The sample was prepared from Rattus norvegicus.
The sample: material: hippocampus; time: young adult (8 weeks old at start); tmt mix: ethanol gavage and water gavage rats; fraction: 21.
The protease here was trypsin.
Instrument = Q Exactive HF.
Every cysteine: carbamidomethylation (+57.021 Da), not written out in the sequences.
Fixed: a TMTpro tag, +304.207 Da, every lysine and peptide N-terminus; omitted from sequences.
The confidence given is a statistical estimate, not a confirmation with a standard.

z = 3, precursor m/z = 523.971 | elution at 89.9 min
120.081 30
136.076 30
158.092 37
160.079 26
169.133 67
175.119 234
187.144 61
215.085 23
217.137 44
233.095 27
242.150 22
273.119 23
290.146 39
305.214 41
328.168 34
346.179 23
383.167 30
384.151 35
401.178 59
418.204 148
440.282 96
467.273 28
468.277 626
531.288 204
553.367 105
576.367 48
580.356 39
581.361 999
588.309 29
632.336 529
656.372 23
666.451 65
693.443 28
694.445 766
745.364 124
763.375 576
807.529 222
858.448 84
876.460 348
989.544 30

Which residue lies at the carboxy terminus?
Arginine, R.

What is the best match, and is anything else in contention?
{"YIILMTLQDR": "99%"}

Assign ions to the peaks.
581.361: b_2; 694.445: b_3; 468.277: b_1; 763.375: y_6; 632.336: y_5; 876.460: y_7; 175.119: y_1; 807.529: b_4; 531.288: y_4; 418.204: y_3; 745.364: y_6-H2O; 553.367: a_2; 440.282: a_1; 858.448: y_7-H2O; 666.451: a_3; 401.178: y_3-NH3; 305.214: tag ion; 290.146: y_2; 158.092: y_1-NH3; 328.168: LMT-H2O internal; 989.544: y_8; 136.076: Y immonium; 233.095: MT internal; 346.179: LMT internal; 215.085: MT-H2O internal; 273.119: y_2-NH3; 242.150: LQ internal

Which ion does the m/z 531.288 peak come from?
The ion y_4 gives the peak at m/z 531.288; it corresponds to the last 4 residues (LQDR), charge 1+.

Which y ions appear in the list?
y1, y2, y3, y4, y5, y6, y7 and y8.